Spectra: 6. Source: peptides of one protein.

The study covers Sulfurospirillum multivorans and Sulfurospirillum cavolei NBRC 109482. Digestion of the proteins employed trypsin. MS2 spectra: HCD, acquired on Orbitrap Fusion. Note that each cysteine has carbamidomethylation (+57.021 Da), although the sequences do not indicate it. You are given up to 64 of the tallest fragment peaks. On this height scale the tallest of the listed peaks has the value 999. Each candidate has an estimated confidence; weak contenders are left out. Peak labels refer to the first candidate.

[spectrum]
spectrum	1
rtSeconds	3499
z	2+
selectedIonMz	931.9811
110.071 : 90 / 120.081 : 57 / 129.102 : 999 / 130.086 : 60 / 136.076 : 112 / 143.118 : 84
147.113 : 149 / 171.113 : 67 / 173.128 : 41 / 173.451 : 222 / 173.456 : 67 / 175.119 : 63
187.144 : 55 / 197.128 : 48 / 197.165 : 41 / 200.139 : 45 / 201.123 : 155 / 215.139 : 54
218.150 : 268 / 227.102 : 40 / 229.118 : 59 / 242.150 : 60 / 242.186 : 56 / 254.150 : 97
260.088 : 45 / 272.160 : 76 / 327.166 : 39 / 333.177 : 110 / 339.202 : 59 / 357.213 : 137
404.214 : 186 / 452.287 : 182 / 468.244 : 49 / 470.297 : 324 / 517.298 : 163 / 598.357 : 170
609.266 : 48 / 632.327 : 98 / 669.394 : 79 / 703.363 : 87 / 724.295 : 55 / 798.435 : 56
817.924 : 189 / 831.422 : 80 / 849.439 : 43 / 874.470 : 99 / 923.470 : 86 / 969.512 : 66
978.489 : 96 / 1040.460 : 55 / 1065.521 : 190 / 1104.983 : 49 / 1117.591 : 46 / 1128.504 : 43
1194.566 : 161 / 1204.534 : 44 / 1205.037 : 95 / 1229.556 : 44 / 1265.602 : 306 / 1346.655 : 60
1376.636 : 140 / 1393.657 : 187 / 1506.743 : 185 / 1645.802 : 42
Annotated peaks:
  120.08 immonium F
  129.10 y1-H2O
  130.09 y1-NH3
  147.11 y1
  200.14 y2-H2O
  201.12 a2
  218.15 y2
  229.12 b2
  242.15 LQ internal
  242.19 LK internal
  333.18 y3
  339.20 b3-H2O
  357.21 b3
  404.21 y4
  452.29 b4-H2O
  470.30 b4
  517.30 y5
  598.36 b5
  632.33 y6
  669.39 b6
  703.36 y7
  798.44 b7
  817.92 y15++
  831.42 y8
  874.47 y16++
  923.47 p-NH3++
  978.49 y9
  1065.52 y10
  1194.57 y11
  1265.60 y12
  1346.66 b12
  1376.64 y13-NH3
  1393.66 y13
  1506.74 y14
  1645.80 b15
Peptide call: DLKLQAESFQADIADAK
How sure: 99%

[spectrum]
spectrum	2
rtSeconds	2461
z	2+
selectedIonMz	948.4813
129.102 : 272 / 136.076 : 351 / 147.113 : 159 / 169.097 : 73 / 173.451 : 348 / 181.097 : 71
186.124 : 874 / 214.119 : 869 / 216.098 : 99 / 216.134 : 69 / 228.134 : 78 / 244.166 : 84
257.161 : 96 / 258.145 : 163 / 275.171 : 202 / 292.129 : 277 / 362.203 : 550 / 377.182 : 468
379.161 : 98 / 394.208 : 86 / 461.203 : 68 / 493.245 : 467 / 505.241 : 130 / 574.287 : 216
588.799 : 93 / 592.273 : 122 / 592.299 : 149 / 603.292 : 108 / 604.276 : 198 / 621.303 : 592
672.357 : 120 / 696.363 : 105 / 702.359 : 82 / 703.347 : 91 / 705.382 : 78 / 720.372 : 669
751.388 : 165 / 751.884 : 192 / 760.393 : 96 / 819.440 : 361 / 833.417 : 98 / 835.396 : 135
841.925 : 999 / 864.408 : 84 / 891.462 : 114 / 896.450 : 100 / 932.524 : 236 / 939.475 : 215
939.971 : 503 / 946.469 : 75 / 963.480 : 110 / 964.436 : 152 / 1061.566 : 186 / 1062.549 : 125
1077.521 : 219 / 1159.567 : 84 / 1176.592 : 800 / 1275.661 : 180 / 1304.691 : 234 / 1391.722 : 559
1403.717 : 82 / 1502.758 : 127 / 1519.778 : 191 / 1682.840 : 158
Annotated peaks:
  129.10 y1-H2O
  136.08 immonium Y
  147.11 y1
  186.12 a2
  214.12 b2
  216.10 QS internal
  216.13 SK internal
  228.13 VQ internal
  257.16 y2-H2O
  258.15 y2-NH3
  275.17 y2
  292.13 YQ internal
  362.20 y3
  377.18 b3
  379.16 YQS internal
  493.25 y4
  505.24 b4
  588.80 b10++
  592.27 b5
  603.29 y5-H2O
  604.28 y5-NH3
  621.30 y5
  696.36 y12++
  702.36 b12++
  703.35 b6-NH3
  720.37 b6
  751.39 y13-H2O++
  751.88 y13-NH3++
  760.39 y13++
  819.44 y7
  833.42 y14-NH3++
  835.40 b7
  841.93 y14++
  891.46 y15++
  932.52 y8
  939.48 p-H2O++
  939.97 p-NH3++
  964.44 b8
  1061.57 y9
  1077.52 b9
  1159.57 b10-NH3
  1176.59 b10
  1275.66 b11
  1304.69 y11
  1391.72 y12
  1403.72 b12
  1502.76 y13-NH3
  1519.78 y13
  1682.84 y14
Peptide call: NVYQSKDELVVQMSQK
How sure: 99%

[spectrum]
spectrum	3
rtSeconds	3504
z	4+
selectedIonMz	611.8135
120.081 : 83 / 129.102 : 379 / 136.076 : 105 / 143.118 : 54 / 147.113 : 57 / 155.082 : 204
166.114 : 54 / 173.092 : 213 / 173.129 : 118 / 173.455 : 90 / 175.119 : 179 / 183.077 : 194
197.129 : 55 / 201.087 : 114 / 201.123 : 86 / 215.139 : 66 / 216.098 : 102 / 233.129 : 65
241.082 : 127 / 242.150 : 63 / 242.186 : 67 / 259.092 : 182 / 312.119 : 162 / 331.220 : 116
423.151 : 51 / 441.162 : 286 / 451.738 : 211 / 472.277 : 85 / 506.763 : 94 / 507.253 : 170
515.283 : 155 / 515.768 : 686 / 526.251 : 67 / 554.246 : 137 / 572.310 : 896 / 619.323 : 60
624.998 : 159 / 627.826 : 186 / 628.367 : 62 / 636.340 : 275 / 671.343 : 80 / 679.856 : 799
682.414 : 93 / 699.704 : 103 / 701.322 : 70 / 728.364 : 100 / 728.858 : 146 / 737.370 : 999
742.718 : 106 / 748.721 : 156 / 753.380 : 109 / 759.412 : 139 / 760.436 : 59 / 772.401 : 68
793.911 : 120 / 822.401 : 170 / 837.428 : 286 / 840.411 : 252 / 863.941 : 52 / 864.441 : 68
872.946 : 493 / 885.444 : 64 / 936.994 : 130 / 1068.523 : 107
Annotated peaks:
  166.11 y2++
  173.09 a2
  173.13 SI-CO internal
  175.12 y1
  183.08 b2-H2O
  201.09 b2
  201.12 SI internal
  216.10 SQ internal
  241.08 EE-H2O internal
  242.15 QI internal
  242.19 IK internal
  259.09 EE internal
  312.12 b3-H2O
  331.22 y2
  441.16 b4-H2O
  451.74 y7++
  506.76 y8-H2O++
  507.25 y8-NH3++
  515.77 y8++
  554.25 b5-H2O
  572.31 y9++
  625.00 y16+++
  627.83 y10-NH3++
  636.34 y10++
  671.34 y11-NH3++
  679.86 y11++
  701.32 y5-NH3
  728.36 y12-H2O++
  728.86 y12-NH3++
  737.37 y12++
  748.72 y19+++
  753.38 b7-H2O
  772.40 y20+++
  793.91 y13++
  837.43 y14++
  840.41 b8-H2O
  863.94 b16++
  864.44 y15-NH3++
  872.95 y15++
  885.44 y7-NH3
  936.99 y16++
  1068.52 b10-H2O
Peptide call: EAEEIKASIDSQIQAIEEERR
How sure: 99%

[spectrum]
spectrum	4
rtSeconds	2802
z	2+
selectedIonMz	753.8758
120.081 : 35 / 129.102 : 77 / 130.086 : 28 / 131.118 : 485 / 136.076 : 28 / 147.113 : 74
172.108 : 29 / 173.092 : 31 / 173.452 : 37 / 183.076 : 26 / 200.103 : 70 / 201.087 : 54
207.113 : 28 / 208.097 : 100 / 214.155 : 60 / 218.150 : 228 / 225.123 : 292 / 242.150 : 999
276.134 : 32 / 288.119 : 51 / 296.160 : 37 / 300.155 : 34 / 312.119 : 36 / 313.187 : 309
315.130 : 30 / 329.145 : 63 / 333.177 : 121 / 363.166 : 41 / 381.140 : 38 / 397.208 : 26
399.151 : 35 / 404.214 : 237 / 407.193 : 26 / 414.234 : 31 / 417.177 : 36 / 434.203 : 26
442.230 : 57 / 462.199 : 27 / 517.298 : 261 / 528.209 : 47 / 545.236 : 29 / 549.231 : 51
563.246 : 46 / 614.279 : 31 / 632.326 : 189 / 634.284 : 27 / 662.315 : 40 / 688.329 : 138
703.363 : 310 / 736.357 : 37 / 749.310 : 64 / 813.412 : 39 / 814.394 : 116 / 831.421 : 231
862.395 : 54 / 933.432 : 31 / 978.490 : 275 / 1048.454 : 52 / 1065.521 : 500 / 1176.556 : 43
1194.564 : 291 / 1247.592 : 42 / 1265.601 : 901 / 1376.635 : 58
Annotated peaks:
  120.08 immonium F
  129.10 y1-H2O
  130.09 y1-NH3
  147.11 y1
  172.11 QA-CO internal
  173.09 AE-CO internal
  183.08 AE-H2O internal
  200.10 QA internal
  201.09 AE internal
  214.16 a2
  218.15 y2
  225.12 b2-NH3
  242.15 b2
  276.13 FQ internal
  288.12 AES internal
  296.16 b3-NH3
  300.16 ADI internal
  313.19 b3
  315.13 QAD internal
  329.15 QAE internal
  333.18 y3
  363.17 SFQ internal
  404.21 y4
  414.23 a4
  434.20 SFQA internal
  442.23 b4
  462.20 FQAD internal
  517.30 y5
  632.33 y6
  688.33 y13-H2O++
  703.36 y7
  813.41 y8-H2O
  814.39 y8-NH3
  831.42 y8
  978.49 y9
  1065.52 y10
  1176.56 y11-H2O
  1194.56 y11
  1247.59 y12-H2O
  1265.60 y12
  1376.64 y13-NH3
Peptide call: LQAESFQADIADAK
How sure: 99%

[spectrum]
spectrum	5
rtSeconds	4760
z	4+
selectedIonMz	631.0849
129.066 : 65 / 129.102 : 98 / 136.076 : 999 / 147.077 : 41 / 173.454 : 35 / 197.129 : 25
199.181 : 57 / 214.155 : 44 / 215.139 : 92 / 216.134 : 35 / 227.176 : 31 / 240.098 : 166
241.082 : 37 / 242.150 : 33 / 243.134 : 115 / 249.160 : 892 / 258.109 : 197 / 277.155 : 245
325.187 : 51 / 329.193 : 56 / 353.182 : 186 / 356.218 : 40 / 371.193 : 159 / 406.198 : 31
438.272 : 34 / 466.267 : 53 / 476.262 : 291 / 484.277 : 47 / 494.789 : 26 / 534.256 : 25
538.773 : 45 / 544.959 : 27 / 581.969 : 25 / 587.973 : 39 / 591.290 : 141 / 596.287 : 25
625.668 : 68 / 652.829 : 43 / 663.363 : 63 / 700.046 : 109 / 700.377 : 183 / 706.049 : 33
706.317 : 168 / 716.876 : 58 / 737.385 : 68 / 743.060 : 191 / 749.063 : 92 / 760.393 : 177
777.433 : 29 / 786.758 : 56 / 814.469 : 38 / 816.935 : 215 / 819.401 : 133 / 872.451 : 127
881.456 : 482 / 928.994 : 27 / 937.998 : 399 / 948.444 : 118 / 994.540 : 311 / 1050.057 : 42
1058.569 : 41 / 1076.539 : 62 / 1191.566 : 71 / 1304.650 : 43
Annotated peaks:
  136.08 immonium Y
  199.18 LI-CO internal
  214.16 QL-CO internal
  215.14 LE-CO internal
  216.13 SK internal
  227.18 LI internal
  240.10 EQ-H2O internal
  242.15 QL internal
  243.13 LE internal
  249.16 a2
  258.11 EQ internal
  277.16 b2
  329.19 y3
  353.18 LEQ-H2O internal
  356.22 LIE internal
  371.19 LEQ internal
  406.20 b3
  476.26 y4
  484.28 LEQL internal
  534.26 b4
  538.77 y9++
  544.96 y14+++
  587.97 y15+++
  591.29 y5
  596.29 y10++
  625.67 y16+++
  652.83 y11++
  663.36 y17+++
  706.05 y18+++
  706.32 y6
  716.88 y12++
  749.06 y19+++
  760.39 y13++
  786.76 y20+++
  816.94 y14++
  819.40 y7
  881.46 y15++
  928.99 y16-H2O++
  938.00 y16++
  948.44 y8
  994.54 y17++
  1050.06 y18-NH3++
  1058.57 y18++
  1076.54 y9
  1191.57 y10
  1304.65 y11
Peptide call: YLEQLIELSKLDKEIDDFGPR
How sure: 99%

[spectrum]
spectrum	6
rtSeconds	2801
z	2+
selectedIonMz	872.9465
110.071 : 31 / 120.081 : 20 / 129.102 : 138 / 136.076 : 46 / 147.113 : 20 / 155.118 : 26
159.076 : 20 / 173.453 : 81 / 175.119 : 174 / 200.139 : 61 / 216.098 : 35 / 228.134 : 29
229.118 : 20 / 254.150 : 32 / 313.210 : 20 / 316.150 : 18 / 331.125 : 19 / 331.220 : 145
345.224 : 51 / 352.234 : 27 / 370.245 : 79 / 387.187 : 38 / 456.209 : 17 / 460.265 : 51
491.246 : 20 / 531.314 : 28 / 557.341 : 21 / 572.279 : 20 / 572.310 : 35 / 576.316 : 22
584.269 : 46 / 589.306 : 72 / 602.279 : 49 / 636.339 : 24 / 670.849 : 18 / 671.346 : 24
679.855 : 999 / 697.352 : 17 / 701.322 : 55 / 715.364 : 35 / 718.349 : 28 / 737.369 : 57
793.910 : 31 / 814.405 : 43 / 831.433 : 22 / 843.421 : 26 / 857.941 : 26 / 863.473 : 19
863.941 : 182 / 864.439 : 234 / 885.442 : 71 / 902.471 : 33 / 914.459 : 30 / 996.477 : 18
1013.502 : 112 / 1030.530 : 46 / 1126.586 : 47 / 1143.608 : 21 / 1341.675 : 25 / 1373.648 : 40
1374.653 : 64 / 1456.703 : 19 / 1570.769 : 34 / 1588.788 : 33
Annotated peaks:
  159.08 b2
  175.12 y1
  216.10 SQ internal
  229.12 ID internal
  254.15 b3-H2O
  313.21 y2-H2O
  316.15 SID internal
  331.13 DSQ internal
  331.22 y2
  387.19 b4
  456.21 b5-H2O
  460.27 y3
  572.28 y4-NH3
  572.31 y9++
  584.27 b6-H2O
  589.31 y4
  602.28 b6
  636.34 y10++
  670.85 y11-H2O++
  671.35 y11-NH3++
  679.86 y11++
  697.35 b7-H2O
  701.32 y5-NH3
  715.36 b7
  718.35 y5
  737.37 y12++
  793.91 y13++
  814.41 y6-NH3
  831.43 y6
  843.42 b8
  863.94 p-H2O++
  864.44 p-NH3++
  885.44 y7-NH3
  902.47 y7
  914.46 b9
  1013.50 y8-NH3
  1030.53 y8
  1126.59 y9-NH3
  1143.61 y9
  1341.68 y11-NH3
  1456.70 y12-NH3
  1570.77 b14
Peptide call: ASIDSQIQAIEEERR
How sure: 99%

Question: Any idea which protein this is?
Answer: C4-type zinc ribbon domain-containing protein (SMUL_2294, A0AA86APM3, Sulfurospirillum multivorans).

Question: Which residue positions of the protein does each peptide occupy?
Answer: YLEQLIELSKLDKEIDDFGPR (4-24), DLKLQAESFQADIADAK (41-57), LQAESFQADIADAK (44-57), EAEEIKASIDSQIQAIEEERR (138-158), ASIDSQIQAIEEERR (144-158), NVYQSKDELVVQMSQK (159-174).

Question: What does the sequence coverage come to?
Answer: They account for 75 of the protein's 240 residues (31%).